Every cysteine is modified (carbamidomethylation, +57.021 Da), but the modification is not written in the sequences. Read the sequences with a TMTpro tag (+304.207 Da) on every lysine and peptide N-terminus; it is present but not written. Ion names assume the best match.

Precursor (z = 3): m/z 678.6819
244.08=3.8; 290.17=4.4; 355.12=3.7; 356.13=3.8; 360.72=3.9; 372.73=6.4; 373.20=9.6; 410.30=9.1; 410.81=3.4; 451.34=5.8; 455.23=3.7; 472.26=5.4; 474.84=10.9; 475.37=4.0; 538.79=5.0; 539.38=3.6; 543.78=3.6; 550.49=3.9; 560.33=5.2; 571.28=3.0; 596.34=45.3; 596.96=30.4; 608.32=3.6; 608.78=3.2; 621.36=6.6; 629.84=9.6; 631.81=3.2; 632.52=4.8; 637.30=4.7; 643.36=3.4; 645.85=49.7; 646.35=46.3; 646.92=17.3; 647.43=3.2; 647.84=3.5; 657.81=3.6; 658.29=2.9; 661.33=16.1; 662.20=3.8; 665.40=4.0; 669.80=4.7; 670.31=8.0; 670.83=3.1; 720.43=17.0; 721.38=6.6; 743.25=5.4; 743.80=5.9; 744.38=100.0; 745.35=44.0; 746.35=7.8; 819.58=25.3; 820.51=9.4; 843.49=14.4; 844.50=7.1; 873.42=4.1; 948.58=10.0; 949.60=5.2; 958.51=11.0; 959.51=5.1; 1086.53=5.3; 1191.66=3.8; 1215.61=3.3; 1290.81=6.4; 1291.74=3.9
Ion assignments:
* 290.17 = y2 +DR
* 744.38 = y6
* 372.73 = y6^2+
* 843.49 = y7 +V
* 958.51 = y8 +D
* 1086.53 = y9 +Q
* 543.78 = y9^2+
* 1215.61 = y10 +E
* 608.32 = y10^2+
* 657.81 = y11^2+ +V
* 621.36 = b3 +TSQ
* 720.43 = b4 +V
* 819.58 = b5 +V
* 410.30 = b5^2+
* 948.58 = b6 +E
* 474.84 = b6^2+
* 1191.66 = b8 +QD
* 596.34 = b8^2+
* 1290.81 = b9 +V
* 645.85 = b9^2+
* 475.37 = b2-18
* 721.38 = b4 M+1
* 745.35 = y6 M+1
* 820.51 = b5 M+1
* 844.50 = y7 M+1
* 949.60 = b6 M+1
* 959.51 = y8 M+1
* 1291.74 = b9 M+1
Candidate: TSQVVEQDVPEEVDR
How sure: 0.99
Also possible: none found
Precursor error: +0.1 ppm
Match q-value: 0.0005
Protein match: Zinc fingers and homeoboxes protein 2 (ZHX2, Q9Y6X8)
Protein's organism: Homo sapiens
Precursor neutral mass: 2033.024 Da
Order not shown by the fragments: T1-Q3, P10-V13, D14-R15

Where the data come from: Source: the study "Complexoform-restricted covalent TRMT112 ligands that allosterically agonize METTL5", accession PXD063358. Species sampled: Homo sapiens. Sample conditions: strain: Ramos; material: cells; extract: streptavidin enrichment of probe-labelled proteins (protein-directed ABPP); method: TMT multiplex, MS3, Orbitrap; multiplexed conditions: DMSO or competitors FWG-1A, FWG-1B, FWG-2A, FWG-2B (50 µM, 3 h) followed by alkyne probes FWG-3A, FWG-3B, FWG-4A, FWG-4B (10 µM, 1 h); fraction: 02. Enzymatic digestion was performed using trypsin. Fragmentation used: CID. Fragment m/z values are accurate only to about 0.5.